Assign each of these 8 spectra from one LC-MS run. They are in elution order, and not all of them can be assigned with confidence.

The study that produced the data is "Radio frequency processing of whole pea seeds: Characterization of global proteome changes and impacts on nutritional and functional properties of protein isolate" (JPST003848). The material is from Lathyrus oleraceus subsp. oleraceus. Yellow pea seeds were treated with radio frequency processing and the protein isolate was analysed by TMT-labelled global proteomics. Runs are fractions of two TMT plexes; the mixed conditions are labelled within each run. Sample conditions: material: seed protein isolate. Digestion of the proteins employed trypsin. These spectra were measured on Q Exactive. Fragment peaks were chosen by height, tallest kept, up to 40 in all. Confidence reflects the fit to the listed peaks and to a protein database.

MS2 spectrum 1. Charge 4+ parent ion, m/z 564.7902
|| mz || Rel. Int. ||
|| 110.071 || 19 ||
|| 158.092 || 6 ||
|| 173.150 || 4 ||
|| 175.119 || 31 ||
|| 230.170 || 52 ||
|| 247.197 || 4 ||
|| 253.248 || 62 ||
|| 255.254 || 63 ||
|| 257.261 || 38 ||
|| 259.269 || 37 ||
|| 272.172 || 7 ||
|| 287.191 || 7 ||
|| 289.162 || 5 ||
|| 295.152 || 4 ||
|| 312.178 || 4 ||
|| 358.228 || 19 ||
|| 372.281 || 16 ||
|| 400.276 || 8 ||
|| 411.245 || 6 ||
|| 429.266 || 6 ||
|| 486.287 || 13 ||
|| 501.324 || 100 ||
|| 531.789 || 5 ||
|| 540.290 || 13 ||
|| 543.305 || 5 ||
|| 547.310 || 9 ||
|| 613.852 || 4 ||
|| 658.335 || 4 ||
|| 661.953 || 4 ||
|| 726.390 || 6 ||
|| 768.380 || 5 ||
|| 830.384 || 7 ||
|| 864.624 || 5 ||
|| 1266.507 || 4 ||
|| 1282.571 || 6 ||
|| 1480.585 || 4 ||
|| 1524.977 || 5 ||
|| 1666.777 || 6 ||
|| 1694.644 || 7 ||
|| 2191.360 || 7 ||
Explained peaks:
- y1 +R, 175.119
- y2 +H, 312.178
- y3 +V, 411.245
- y4 +E, 540.290
- y6 +SV, 726.390
- b1 +[TMT6plex]-Q, 358.228
- b2 +A, 429.266
- b3 +G, 486.287
- b4 +G, 543.305
- b5 +D, 658.335
- b7 +GD, 830.384
- y1-NH3, 158.092
- y2-NH3, 295.152
- H immonium, 110.071
- cleaved tag, 230.170
Possible sequences:
1. [TMT6plex]-QAGGDGDNK[TMT6plex]DNSVEVHR | 0.99
Chemical formula: C86[13C]8H152N28[15N]2O34; Calculated mass: 2255.1296 Da; Precursor mass error: +0.9 ppm; Observed mass: 2255.132 Da

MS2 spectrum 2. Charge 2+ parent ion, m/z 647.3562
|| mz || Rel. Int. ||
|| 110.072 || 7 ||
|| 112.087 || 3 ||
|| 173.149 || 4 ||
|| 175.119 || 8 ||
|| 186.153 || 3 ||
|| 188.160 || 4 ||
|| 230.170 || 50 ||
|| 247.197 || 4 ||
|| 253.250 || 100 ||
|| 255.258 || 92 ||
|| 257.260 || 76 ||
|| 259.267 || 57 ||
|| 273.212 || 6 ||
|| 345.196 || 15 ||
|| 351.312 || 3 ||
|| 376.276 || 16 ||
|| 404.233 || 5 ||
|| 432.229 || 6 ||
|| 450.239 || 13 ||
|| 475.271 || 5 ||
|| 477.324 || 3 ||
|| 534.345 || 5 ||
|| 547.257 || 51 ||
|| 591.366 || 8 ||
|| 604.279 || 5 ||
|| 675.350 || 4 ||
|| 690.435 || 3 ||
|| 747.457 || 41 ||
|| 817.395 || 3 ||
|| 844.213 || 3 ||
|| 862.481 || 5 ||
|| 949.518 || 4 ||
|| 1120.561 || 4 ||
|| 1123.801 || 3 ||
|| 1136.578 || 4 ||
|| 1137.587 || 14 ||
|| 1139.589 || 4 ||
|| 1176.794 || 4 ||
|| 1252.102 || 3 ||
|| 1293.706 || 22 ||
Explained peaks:
- y1 +K[TMT6plex], 376.276
- y2 +T, 477.324
- y3 +G, 534.345
- y4 +G, 591.366
- y5 +V, 690.435
- y6 +G, 747.457
- y7 +N[Deamidated], 862.481
- y8 +S, 949.518
- b1 +[TMT6plex]-D, 345.196
- b2 +S, 432.229
- b3 +N[Deamidated], 547.257
- b4 +G, 604.279
- b7 +VGG, 817.395
- a2, 404.233
- p, 1293.706
- cleaved tag, 230.170
Possible sequences:
1. [TMT6plex]-DSN[Deamidated]GVGGTK[TMT6plex] | 0.99
Chemical formula: C48[13C]8H94N12[15N]2O20; Calculated mass: 1292.6978 Da; Precursor mass error: +0.0 ppm; Observed mass: 1292.698 Da

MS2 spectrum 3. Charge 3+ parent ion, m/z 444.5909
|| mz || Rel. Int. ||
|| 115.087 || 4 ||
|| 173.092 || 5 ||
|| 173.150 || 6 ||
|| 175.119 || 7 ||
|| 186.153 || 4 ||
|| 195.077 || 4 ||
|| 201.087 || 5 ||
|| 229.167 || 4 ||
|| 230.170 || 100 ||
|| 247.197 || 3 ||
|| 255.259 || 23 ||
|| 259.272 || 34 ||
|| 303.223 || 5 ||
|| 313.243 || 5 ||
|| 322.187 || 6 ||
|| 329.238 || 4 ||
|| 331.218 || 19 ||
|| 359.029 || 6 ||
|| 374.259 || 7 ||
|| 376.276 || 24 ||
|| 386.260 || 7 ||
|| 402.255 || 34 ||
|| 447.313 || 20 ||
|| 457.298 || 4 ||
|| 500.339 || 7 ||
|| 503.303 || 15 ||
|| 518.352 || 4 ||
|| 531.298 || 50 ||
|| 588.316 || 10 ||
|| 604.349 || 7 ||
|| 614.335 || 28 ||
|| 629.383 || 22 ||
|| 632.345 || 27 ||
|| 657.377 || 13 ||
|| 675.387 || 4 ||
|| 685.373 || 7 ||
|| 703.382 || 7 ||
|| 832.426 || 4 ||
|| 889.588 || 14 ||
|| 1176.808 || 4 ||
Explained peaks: no assignments
Possible sequences: unassigned
Observed mass: 1330.751 Da

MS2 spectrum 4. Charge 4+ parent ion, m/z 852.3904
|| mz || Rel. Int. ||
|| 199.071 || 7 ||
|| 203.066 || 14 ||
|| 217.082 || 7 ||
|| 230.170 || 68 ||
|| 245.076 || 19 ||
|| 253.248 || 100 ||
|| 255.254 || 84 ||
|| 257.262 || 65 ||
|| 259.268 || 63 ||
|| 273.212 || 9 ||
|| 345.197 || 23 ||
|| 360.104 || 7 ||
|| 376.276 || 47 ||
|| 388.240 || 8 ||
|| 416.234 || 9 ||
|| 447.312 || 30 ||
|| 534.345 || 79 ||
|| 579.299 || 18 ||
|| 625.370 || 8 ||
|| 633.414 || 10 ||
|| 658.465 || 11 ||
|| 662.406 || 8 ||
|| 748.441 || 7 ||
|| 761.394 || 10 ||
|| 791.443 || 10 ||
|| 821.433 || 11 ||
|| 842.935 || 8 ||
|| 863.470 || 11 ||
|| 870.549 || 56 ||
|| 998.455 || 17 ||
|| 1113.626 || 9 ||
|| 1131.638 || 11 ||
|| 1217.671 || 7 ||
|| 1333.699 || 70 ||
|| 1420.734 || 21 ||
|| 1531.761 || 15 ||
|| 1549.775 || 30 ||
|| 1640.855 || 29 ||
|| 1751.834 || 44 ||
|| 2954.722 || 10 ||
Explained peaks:
- y1 +K[TMT6plex], 376.276
- y2 +A, 447.312
- y3 +S, 534.345
- y4 +V, 633.414
- y5 +D, 748.441
- y6 +D, 863.470
- b2 +[TMT6plex]-AK[TMT6plex], 658.465
- b4 +PD, 870.549
- b7 +SSS, 1131.638
- b9 +SD, 1333.699
- b10 +S, 1420.734
- b11 +E, 1549.775
- b13 +SD, 1751.834
- b15++ +ED, 998.455
- b7-H2O, 1113.626
- b11-H2O, 1531.761
- a1, 273.212
- internal-SE-H2O, 199.071
- internal-DS, 203.066
- internal-SE, 217.082
- internal-DE, 245.076
- internal-DED, 360.104
- cleaved tag, 230.170
Possible sequences:
1. [TMT6plex]-AK[TMT6plex]PDSSSSDSESDEDESSDEDDVSAK[TMT6plex] with an M+1 precursor | 0.99
Chemical formula: C127[13C]12H220N31[15N]3O64; Calculated mass: 3404.5319 Da; Observed mass: 3405.532 Da (M+1 peak)

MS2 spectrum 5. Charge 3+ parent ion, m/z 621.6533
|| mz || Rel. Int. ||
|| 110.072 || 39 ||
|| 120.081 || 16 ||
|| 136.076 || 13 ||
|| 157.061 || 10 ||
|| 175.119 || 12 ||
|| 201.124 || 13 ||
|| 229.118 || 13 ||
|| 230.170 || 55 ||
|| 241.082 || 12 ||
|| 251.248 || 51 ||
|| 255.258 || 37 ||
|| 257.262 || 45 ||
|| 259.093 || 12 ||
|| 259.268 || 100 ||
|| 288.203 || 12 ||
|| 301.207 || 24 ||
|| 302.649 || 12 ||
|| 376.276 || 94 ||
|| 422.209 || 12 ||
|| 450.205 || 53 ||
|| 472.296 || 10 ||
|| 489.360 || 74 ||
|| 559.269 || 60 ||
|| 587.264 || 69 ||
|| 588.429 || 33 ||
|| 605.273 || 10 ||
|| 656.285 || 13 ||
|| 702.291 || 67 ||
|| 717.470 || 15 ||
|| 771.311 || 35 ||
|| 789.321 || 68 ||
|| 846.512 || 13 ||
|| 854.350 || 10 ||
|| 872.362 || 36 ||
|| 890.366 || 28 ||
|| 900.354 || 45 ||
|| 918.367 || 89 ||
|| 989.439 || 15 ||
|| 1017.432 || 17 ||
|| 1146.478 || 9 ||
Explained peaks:
- y1 +K[+229.1629], 376.276
- y2 +I, 489.360
- y3 +V, 588.429
- y4 +E, 717.470
- y5 +E, 846.512
- b1 +[+229.1629]-A, 301.207
- b2 +C[+45.9877], 450.205
- b3 +H, 587.264
- b4 +N[+0.9840], 702.291
- b5 +S, 789.321
- b6 +E, 918.367
- b7 +V, 1017.432
- b8 +E, 1146.478
- b5-H2O, 771.311
- b6-H2O, 900.354
- a2, 422.209
- a3, 559.269
- a6, 890.366
- a7, 989.439
- internal-EV-CO, 201.124
- internal-EV, 229.118
- internal-EE-H2O, 241.082
- internal-EE, 259.093
- H immonium, 110.072
- cleaved tag, 230.170
Possible sequences:
1. [+229.1629]-AC[+45.9877]HN[+0.9840]SEVEEVIK[+229.1629] | 0.90
Observed mass: 1861.938 Da

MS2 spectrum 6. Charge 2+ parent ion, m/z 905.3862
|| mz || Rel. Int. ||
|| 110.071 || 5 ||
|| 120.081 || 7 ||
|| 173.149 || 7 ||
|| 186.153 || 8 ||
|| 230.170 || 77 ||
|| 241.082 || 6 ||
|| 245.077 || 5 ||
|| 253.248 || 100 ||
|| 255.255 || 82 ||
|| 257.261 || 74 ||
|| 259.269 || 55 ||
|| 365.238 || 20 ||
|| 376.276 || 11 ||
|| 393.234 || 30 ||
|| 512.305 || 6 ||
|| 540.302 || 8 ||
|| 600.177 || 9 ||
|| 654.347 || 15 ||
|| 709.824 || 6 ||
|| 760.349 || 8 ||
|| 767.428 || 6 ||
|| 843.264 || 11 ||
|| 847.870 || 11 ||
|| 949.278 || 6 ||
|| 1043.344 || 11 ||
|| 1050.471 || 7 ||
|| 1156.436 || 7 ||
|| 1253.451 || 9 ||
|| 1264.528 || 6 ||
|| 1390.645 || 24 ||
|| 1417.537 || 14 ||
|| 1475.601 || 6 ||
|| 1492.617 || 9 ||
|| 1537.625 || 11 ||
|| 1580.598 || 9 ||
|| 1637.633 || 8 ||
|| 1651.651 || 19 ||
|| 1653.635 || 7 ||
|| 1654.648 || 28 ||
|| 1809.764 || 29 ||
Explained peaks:
- y5, 600.177
- y7 +NE, 843.264
- y9 +AE, 1043.344
- y10 +I, 1156.436
- y12 +FN, 1417.537
- b1 +[TMT6plex]-Y, 393.234
- b2 +F, 540.302
- b3 +N, 654.347
- b4 +I, 767.428
- y2-H2O, 245.077
- y11-NH3, 1253.451
- a1, 365.238
- a2, 512.305
- p, 1809.764
- F immonium, 120.081
- cleaved tag, 230.170
Possible sequences:
1. [TMT6plex]-YFNIAENEGEEED, carrying a sodium ion in place of a proton (+21.982 Da) at an undetermined site | 0.90
Observed mass: 1808.758 Da

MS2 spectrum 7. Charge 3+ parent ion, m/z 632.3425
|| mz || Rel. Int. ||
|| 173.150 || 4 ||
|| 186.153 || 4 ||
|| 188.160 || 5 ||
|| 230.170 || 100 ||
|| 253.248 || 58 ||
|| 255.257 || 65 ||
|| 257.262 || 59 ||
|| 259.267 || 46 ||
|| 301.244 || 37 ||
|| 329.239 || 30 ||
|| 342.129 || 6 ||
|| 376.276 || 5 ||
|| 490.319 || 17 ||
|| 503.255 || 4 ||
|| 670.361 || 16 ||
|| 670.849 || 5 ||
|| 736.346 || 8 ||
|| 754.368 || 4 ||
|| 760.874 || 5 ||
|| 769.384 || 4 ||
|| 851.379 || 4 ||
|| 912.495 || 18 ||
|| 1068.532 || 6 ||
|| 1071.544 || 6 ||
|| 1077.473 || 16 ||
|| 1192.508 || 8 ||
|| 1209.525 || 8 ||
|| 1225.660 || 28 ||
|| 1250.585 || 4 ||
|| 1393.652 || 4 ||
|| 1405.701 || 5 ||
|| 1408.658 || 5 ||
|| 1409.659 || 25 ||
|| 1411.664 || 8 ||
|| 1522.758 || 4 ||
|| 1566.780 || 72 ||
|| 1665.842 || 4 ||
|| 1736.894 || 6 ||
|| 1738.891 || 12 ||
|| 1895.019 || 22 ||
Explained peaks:
- y1 +K[TMT6plex], 376.276
- y2 +N, 490.319
- y6, 912.495
- y9 +LAE, 1225.660
- y10++ +D, 670.849
- y12 +PE, 1566.780
- b1 +[TMT6plex]-V, 329.239
- b4 +PED, 670.361
- b11, 1405.701
- a1, 301.244
- p, 1895.019
- internal-PED, 342.129
- cleaved tag, 230.170
Possible sequences:
1. [TMT6plex]-VPEDLAEAITDNK[TMT6plex] + a sodium ion in place of a proton (+21.982 Da) (site open) | 0.90
Observed mass: 1894.006 Da

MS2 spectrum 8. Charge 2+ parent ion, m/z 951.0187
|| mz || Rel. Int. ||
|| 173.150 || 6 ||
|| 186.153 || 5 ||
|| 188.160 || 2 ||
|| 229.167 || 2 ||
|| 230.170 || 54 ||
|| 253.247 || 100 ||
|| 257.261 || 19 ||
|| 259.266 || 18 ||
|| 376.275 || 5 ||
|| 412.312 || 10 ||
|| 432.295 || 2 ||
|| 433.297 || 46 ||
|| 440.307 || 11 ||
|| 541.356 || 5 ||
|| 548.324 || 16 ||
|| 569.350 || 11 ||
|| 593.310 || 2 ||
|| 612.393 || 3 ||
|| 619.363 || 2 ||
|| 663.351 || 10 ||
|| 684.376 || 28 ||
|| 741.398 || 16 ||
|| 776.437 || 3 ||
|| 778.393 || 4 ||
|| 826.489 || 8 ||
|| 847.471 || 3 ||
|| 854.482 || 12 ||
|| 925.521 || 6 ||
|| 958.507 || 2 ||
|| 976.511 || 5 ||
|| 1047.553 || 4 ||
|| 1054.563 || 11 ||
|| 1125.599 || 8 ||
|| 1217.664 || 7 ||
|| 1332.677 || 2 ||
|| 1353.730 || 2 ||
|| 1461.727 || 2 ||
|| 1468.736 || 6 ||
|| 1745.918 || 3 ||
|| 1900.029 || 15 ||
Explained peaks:
- y1 +K[TMT6plex], 376.275
- y2 +G, 433.297
- y3 +D, 548.324
- y4 +D, 663.351
- y5 +I, 776.437
- y6 +A, 847.471
- y7 +E, 976.511
- y8 +A, 1047.553
- y10 +GL, 1217.664
- y11 +D, 1332.677
- y12 +E, 1461.727
- b2 +[TMT6plex]-PL, 440.307
- b3 +E, 569.350
- b4 +D, 684.376
- b5 +G, 741.398
- b6 +L, 854.482
- b7 +A, 925.521
- b8 +E, 1054.563
- b9 +A, 1125.599
- b12 +IDD, 1468.736
- y7-H2O, 958.507
- a2, 412.312
- a3, 541.356
- a6, 826.489
- cleaved tag, 230.170
Possible sequences:
1. [TMT6plex]-PLEDGLAEAIDDGK[TMT6plex] | 0.99
Chemical formula: C77[13C]8H139N17[15N]2O29; Calculated mass: 1900.0195 Da; Precursor mass error: +1.8 ppm; Observed mass: 1900.023 Da